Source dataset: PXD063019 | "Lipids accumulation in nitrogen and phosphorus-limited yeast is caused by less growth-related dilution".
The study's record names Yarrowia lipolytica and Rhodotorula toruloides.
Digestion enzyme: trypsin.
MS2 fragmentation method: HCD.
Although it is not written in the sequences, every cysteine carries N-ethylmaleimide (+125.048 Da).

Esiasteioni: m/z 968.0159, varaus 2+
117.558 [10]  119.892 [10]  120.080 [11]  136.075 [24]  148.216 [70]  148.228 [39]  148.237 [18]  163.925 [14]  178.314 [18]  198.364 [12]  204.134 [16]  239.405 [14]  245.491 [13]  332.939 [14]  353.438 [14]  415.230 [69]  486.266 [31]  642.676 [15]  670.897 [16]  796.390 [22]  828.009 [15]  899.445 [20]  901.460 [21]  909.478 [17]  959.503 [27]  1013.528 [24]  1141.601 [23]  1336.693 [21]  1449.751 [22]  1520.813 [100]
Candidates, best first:
- GRGAPEIDILEGQIAPNGK (confidence 90%)
Modifications: none | Chemical formula: C83H139N25O28 | Calculated monoisotopic mass: 1934.0221 Da | Share of listed intensity explained: 44% | Backbone bonds with an ion: 6 of 18 | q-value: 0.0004 | Neutral mass: 1934.017 Da
Ions assigned: {"b15": 1520.813, "y4": 415.230, "y5": 486.266, "p-NH3 2+": 959.503, "b8": 796.390, "b14": 1449.751, "b13": 1336.693, "b9": 909.478, "y2": 204.134}